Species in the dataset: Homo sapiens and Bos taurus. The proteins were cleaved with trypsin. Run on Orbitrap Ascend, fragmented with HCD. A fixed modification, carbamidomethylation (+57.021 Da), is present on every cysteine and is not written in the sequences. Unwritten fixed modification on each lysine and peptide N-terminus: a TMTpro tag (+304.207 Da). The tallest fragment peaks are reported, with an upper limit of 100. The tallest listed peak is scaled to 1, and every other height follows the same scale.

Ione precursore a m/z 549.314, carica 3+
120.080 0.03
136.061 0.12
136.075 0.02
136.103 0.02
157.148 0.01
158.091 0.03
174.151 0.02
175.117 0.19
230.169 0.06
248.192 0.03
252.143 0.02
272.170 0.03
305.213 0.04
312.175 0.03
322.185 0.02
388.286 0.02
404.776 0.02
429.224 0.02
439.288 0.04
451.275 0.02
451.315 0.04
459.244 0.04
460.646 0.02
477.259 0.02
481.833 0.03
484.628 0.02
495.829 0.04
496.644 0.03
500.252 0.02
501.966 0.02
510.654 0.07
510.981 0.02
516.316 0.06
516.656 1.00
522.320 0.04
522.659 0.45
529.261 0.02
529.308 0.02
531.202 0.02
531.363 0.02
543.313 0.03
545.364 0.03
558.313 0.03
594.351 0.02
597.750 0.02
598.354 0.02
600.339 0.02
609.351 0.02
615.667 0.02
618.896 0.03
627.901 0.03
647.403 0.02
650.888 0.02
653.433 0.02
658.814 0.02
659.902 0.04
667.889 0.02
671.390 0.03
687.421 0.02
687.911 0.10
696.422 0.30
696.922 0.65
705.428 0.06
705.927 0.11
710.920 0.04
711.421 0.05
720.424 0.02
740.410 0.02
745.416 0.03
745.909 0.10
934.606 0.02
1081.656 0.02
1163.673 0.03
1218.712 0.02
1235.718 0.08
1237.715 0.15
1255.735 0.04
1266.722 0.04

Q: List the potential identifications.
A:
* AKS(ph)IVFHR	99%

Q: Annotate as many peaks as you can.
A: immonium F = 120.080; y1-NH3 = 158.091; y1 = 175.117; intact tag = 305.213; y2 = 312.175; b2(2+) = 404.776; b3-H3PO4(2+) = 439.288; y3 = 459.244; b4-H3PO4(2+) = 495.829; prec-H3PO4(3+) = 516.656; prec-H2O(3+) = 543.313; b5-H3PO4(2+) = 545.364; y4 = 558.313; b5(2+) = 594.351; b6-H3PO4(2+) = 618.896; b6(2+) = 667.889; y5 = 671.390; b7-H3PO4(2+) = 687.421; y6-H3PO4 = 740.410

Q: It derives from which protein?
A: GTP-binding nuclear protein Ran (RAN, P62826, Homo sapiens), residues 133 to 140; number of other genes with the same peptide: 2.

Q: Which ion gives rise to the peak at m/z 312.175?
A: m/z 312.175 = y2; the last 2 residues (HR), charge 1+.

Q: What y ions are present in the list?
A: y1, y2, y3, y4 and y5.

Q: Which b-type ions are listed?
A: b2, b5 and b6.